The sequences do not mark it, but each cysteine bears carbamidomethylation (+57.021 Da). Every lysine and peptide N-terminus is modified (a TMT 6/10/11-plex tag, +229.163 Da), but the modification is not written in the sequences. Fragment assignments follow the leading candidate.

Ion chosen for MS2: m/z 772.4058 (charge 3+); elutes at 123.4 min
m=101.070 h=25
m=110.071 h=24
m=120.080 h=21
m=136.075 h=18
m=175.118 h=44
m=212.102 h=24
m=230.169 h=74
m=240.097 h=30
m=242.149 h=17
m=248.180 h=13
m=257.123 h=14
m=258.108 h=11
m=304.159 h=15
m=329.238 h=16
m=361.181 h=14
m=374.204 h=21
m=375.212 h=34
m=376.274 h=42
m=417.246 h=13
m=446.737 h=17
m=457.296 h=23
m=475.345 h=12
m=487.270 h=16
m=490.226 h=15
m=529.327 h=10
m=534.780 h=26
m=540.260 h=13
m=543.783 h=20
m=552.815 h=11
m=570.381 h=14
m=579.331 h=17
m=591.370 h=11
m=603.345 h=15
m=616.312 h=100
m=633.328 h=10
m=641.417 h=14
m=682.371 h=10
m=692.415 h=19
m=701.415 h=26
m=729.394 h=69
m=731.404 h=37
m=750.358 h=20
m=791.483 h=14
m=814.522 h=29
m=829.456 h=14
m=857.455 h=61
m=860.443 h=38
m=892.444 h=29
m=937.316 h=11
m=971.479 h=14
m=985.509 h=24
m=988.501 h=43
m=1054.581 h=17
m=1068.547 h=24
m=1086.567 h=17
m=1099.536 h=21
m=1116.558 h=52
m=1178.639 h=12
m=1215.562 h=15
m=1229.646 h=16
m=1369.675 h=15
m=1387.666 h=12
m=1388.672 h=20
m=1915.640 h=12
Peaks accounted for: {"y1": 175.118, "y2": 304.159, "y3": 417.246, "y5": 603.345, "y6": 731.404, "y7": 860.443, "y8": 988.501, "y9": 1116.558, "y10": 1229.646, "b2": 487.270, "b3": 616.312, "b4": 729.394, "b5": 857.455, "b6": 985.509, "b7": 1086.567, "y8-NH3": 971.479, "y9-NH3": 1099.536, "b7-H2O": 1068.547, "a5": 829.456, "int(QE-H2O)": 240.097, "int(LQ)": 242.149, "int(QQ)": 257.123, "int(QE)": 258.108, "Q immonium": 101.070, "intact tag": 230.169}
Best candidate: EQELQQTLQQEQSVLER - 99%
PTMs: only the fixed ones
Calculated monoisotopic mass: 2314.1968 Da
Protein's organism: Felis catus
Measured neutral mass: 2314.196 Da

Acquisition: The sample analysed here came from Felis catus. Experimental condition: material: kidney cortex. Digestion enzyme: trypsin. Mass spectrometer used: Orbitrap Fusion Lumos.